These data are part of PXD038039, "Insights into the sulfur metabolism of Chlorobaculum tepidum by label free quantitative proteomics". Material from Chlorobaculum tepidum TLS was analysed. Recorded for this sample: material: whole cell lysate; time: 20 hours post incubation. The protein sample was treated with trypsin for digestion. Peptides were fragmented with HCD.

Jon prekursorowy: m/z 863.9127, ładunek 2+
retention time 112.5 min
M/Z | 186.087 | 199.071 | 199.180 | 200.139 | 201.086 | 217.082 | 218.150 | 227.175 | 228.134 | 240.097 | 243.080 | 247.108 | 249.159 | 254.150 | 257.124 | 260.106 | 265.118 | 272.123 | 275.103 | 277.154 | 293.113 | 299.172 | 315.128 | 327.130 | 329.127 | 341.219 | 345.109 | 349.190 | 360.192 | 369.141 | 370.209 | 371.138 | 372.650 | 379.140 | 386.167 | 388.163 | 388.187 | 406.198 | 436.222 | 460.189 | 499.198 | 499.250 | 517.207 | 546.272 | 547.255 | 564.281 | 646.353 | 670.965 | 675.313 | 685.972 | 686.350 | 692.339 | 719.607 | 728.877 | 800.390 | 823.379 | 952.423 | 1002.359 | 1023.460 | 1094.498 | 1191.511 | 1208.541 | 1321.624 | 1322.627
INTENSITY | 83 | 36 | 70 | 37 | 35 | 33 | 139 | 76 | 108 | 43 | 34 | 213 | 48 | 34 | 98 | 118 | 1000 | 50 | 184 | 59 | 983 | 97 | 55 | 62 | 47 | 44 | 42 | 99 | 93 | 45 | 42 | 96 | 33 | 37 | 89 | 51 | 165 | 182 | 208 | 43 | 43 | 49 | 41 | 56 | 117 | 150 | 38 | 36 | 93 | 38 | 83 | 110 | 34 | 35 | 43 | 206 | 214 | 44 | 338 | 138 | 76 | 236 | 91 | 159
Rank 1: EYILNAAEMQQSMAK - 0.99
Modified residues: none
Molecular formula: C73H119N19O25S2
Monoisotopic mass: 1725.8066 Da
Matched intensity: 81%
Protein: Glutamyl-tRNA reductase (hemA, Q93ST4)
Protein positions: 255-269
Order not shown by the fragments: E1-Y2, A14-K15
Peak identities: y2 218.150 | y3 349.190 | y4 436.222 | y5 564.281 | y6 692.339 | y7 823.379 | y8 952.423 | y9 1023.460 | y10 1094.498 | y11 1208.541 | y12 1321.624 | b2 293.113 | b3 406.198 | y2-H2O 200.139 | y5-H2O 546.272 | y5-NH3 547.255 | y6-NH3 675.313 | y11-NH3 1191.511 | b2-H2O 275.103 | b3-H2O 388.187 | b6-H2O 686.350 | a2 265.118 | internal NA 186.087 | internal IL-CO 199.180 | internal AE 201.086 | internal IL 227.175 | internal LN 228.134 | internal YI-CO 249.159 | internal QQ 257.124 | internal MQ 260.106 | internal AAE 272.123 | internal YI 277.154 | internal LNA 299.172 | internal ILN 341.219 | internal LNAA 370.209 | internal NAAE 386.167 | internal MQQ 388.163 | internal AEMQ 460.189 | internal EMQQ 517.207